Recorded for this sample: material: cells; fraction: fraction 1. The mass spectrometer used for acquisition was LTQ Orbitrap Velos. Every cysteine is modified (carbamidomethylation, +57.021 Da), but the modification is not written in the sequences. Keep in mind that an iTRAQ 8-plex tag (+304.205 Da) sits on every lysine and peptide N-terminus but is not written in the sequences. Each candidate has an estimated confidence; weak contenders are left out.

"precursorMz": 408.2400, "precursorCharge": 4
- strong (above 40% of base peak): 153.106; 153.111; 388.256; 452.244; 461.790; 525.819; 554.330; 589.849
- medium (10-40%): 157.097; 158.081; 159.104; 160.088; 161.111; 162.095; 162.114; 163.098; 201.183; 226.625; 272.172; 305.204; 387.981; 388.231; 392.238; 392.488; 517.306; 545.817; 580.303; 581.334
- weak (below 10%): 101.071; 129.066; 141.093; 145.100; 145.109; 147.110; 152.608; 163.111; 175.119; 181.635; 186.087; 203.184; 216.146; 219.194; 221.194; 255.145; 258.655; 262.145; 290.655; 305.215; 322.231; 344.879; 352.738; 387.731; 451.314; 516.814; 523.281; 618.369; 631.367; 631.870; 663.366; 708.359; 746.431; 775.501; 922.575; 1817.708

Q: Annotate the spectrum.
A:
461.790: y5++
452.244: b1+
589.849: y8++
554.330: y7++
525.819: y6++
388.256: y4++
517.306: y6-NH3++
272.172: y2+
545.817: y7-NH3++
392.238: precursor-CH4SO++++
392.488: precursor-CH4SO++++ isotope
581.334: y8-NH3++
580.303: b3+
305.215: whole tag
186.087: GQ internal
175.119: y1+
101.071: imm Q
922.575: y5+
255.145: y2-NH3+
352.738: y3++
523.281: b2+
129.066: AG internal
708.359: b4+
775.501: y4+

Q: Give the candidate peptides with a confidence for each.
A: M[+15.9949]AGQFAKPR
Probability correct: 99%

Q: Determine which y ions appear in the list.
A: y1, y2, y3, y4, y5, y6, y7 and y8.

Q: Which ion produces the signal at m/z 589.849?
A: What appears at m/z 589.849 is y8++, namely the last 8 residues (AGQFAKPR), charge 2+.

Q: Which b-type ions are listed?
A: b1, b2, b3 and b4.

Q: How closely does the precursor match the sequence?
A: Taking 408.2393 as the calculated m/z, the error equals +1.6 ppm.